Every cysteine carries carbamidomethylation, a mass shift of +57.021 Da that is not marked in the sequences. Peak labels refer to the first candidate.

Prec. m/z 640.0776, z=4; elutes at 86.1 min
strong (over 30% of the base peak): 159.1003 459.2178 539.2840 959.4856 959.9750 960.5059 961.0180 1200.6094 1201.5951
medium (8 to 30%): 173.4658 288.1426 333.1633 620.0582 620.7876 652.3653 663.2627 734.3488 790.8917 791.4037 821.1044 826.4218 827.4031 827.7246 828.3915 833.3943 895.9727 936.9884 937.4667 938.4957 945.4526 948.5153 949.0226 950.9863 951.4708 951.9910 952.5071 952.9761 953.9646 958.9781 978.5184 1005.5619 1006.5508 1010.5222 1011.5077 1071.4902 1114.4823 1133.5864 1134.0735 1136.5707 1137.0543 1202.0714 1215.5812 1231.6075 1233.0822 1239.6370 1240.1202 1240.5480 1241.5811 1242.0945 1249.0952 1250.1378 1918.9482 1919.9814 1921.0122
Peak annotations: z1 = 159.1003, z2 = 288.1426, z5 = 663.2627, z12 2+ = 734.3488, z13 2+ = 790.8917, z16 2+ = 953.9646, z17 2+ = 1010.5222, c5 = 539.2840, c6 = 652.3653, c9 = 978.5184, c17 2+ = 948.5153, c18 2+ = 1005.5619, c21 2+ = 1200.6094, c17 2+ M+1 = 949.0226
First choice: IYSGTLTPQLAVHNINRNCTER [very likely, 90%]
Modifications: only the fixed ones | Chemical formula: C108H177N35O35S | Monoisotopic mass: 2556.2867 Da | Error: -2.1 ppm | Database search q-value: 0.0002 | Species: Mus musculus | Precursor neutral mass: 2556.281 Da | Stretches of unproven order: I1-T5, T7-Q9, A11-R17, C19-T20

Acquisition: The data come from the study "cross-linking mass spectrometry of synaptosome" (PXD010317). The biological material was derived from Mus musculus. Sample conditions: run type: fraction series; strain: C57BL/6; material: hippocampus; extract: synaptosome fraction; treatment: DSSO cross-linking; fraction: SCX fraction 18. Enzyme: trypsin. Run on LTQ Orbitrap Elite, fragmented with ETD.